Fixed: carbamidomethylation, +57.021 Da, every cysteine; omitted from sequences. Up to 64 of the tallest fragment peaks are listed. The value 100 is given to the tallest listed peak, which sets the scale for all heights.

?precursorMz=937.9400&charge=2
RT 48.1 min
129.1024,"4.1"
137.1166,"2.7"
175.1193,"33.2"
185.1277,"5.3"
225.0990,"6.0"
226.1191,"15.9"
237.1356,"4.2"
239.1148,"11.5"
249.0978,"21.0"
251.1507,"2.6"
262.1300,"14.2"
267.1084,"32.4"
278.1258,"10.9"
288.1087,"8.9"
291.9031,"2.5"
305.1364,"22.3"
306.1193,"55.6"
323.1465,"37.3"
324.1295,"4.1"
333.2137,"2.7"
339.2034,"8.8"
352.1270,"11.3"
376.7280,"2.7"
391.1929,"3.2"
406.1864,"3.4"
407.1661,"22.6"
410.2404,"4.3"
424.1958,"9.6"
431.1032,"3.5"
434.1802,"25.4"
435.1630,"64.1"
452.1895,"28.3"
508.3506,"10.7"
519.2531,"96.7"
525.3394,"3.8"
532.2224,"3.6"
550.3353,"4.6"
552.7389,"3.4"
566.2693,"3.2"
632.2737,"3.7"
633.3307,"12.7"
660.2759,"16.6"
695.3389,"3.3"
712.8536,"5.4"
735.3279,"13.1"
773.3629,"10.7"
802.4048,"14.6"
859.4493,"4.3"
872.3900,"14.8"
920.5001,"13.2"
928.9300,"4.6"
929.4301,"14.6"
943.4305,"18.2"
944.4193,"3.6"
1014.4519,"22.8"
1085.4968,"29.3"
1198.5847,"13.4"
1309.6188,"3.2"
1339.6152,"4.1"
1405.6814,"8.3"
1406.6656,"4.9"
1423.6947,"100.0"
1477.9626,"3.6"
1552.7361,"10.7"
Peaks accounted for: 175.12 = y1, 185.13 = internal LA, 226.12 = internal PQ, 239.11 = internal HT, 249.10 = internal HE-H2O, 267.11 = internal HE, 305.14 = b3-H2O, 306.12 = b3-NH3, 323.15 = b3, 324.13 = internal GHE, 339.20 = internal PQL, 391.19 = y3, 410.24 = internal PQLA, 424.20 = a4, 434.18 = b4-H2O, 435.16 = b4-NH3, 452.19 = b4, 519.25 = y5, 660.28 = b6-NH3, 735.33 = y7, 773.36 = b7-NH3, 872.39 = y8, 928.93 = precursor-H2O²⁺, 929.43 = precursor-NH3²⁺, 943.43 = y9, 1014.45 = y10, 1085.50 = y11, 1198.58 = y12, 1309.62 = y13-NH3, 1339.62 = b13-NH3, 1405.68 = y14-H2O, 1406.67 = y14-NH3, 1423.69 = y14, 1552.74 = y15
Sequence: QGHEPQLAAAHTDGASER
Reliability: high
Modifications: none; Molecular formula: C76H119N27O29; Precursor error: -0.7 ppm; Cleavages seen: 11 of 17; Source protein: V-type proton ATPase 116 kDa subunit a 3 (TCIRG1, Q13488); Residues: 134-151; Taxon: Homo sapiens; Order taken from the database: Q1-H3, P5-Q6, T12-D13, G14-A15, S16-E17

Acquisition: Origin (species): Homo sapiens. Sample conditions: material: eutopic endometrial stromal cells; method: SILAC spike-in standard, Q Exactive LC-MS/MS. Cleaved with trypsin. Acquired with HCD fragmentation.